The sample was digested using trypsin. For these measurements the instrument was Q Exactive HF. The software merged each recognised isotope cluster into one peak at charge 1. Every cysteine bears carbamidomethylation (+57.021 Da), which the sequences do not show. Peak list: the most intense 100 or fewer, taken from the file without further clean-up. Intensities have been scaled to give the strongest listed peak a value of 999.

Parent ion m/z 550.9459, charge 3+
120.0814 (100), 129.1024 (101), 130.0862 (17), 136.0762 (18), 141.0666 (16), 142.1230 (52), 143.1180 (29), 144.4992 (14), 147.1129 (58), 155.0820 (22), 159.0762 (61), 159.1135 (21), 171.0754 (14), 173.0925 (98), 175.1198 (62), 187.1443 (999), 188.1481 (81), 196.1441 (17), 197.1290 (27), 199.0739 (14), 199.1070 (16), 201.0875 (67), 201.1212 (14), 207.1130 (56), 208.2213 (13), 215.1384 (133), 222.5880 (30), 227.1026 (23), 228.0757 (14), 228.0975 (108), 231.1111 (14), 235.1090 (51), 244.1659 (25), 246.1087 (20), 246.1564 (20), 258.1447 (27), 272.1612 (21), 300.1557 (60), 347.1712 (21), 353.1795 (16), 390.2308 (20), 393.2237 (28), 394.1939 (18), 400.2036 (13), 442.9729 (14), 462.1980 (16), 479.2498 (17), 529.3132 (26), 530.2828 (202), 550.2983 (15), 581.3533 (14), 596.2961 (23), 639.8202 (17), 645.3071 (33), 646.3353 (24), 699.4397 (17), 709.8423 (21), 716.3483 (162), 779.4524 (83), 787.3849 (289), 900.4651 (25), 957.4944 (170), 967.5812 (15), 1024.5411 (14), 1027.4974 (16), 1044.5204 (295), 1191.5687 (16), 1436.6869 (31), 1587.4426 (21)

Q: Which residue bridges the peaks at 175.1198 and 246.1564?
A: Spacing 71.0366 -> alanine (A), residue mass 71.0371.

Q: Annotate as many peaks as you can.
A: y1 (175.1198); y2 (246.1564); y3 (393.2237); y4 (530.2828); y5 (645.3071); y6 (716.3483); y7 (787.3849); y7++ (394.1939); y8 (900.4651); y9 (957.4944); y9++ (479.2498); y10 (1044.5204); y11 (1191.5687); y11++ (596.2961); y12++ (639.8202); y14 (1436.6869); b2 (215.1384); b3 (272.1612); y10-NH3 (1027.4974); y14-H2O++ (709.8423); b2-H2O (197.1290); a2 (187.1443); a3 (244.1659); int GT-H2O (141.0666); int GT (159.0762); int SF-CO (207.1130); int GTS-H2O (228.0975); int SF (235.1090); int GTS (246.1087); int SGL (258.1447); immonium F (120.0814); a2 M+1 (188.1481)

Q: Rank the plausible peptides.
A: TIGTSFSGLAADHFAR
Est. probability: 0.99

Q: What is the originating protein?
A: ATP phosphoribosyltransferase (BJF96_g2253, A0AA44WNJ2), residues 155 to 170; number of other genes with the same peptide: 1.